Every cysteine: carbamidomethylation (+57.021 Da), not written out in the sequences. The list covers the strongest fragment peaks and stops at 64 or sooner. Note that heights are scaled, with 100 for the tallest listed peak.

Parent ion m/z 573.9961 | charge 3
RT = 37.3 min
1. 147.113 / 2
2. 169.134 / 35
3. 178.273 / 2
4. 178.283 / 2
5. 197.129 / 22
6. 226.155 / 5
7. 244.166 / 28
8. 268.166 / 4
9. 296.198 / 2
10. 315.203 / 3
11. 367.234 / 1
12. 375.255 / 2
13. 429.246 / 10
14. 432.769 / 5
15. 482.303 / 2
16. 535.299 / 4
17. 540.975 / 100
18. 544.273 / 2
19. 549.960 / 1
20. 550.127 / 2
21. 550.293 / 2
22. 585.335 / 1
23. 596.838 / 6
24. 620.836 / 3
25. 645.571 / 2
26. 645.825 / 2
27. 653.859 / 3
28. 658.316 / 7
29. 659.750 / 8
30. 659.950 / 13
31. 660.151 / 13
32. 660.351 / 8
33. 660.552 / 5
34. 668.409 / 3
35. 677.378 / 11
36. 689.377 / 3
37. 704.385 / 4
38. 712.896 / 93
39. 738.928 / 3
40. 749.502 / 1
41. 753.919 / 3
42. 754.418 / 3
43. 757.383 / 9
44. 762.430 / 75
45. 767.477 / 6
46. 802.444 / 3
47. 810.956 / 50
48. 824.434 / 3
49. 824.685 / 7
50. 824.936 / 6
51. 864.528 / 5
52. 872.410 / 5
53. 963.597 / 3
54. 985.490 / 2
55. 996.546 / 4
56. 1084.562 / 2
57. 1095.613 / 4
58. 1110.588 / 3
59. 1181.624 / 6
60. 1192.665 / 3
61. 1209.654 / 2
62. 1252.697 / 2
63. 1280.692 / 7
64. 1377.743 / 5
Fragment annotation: 147.113 [y1 +K] | 244.166 [y2 +P] | 315.203 [y3 +A] | 429.246 [y4 +N] | 544.273 [y5 +D] | 658.316 [y6 +N] | 757.383 [y7 +V] | 872.410 [y8 +D] | 985.490 [y9 +L] | 1084.562 [y10 +V] | 620.836 [y11^2+ +R] | 677.378 [y12^2+ +I] | 712.896 [y13^2+ +A] | 762.430 [y14^2+ +V] | 810.956 [y15^2+ +P] | 540.975 [y15^3+] | 197.129 [b2 +VP] | 296.198 [b3 +V] | 367.234 [b4 +A] | 963.597 [b9] | 482.303 [b9^2+] | 226.155 [y2-H2O] | 704.385 [y13-NH3^2+] | 753.919 [y14-NH3^2+] | 802.444 [y15-NH3^2+] | 169.134 [a2] | 268.166 [int(PVA)] | 754.418 [y14-NH3^2+ 13C]
Possible sequences:
  VPVAIRVLDVNDNAPK, probability 99%
Elemental formula: C76H130N22O23 | Theoretical neutral mass: 1718.9679 Da | Matched intensity: 76% | Bonds covered: 15 of 15 | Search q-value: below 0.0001 | Neutral mass: 1718.966 Da

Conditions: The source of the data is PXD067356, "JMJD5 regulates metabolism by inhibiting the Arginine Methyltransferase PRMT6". The study covers Homo sapiens and Mus musculus. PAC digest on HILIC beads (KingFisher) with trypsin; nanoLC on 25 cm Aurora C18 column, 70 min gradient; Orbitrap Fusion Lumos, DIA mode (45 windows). Recorded for this sample: genotype: JMJD5 catalytically dead mutant. Protein digestion was performed with trypsin. Which instrument and fragmentation? Orbitrap Fusion Lumos and HCD.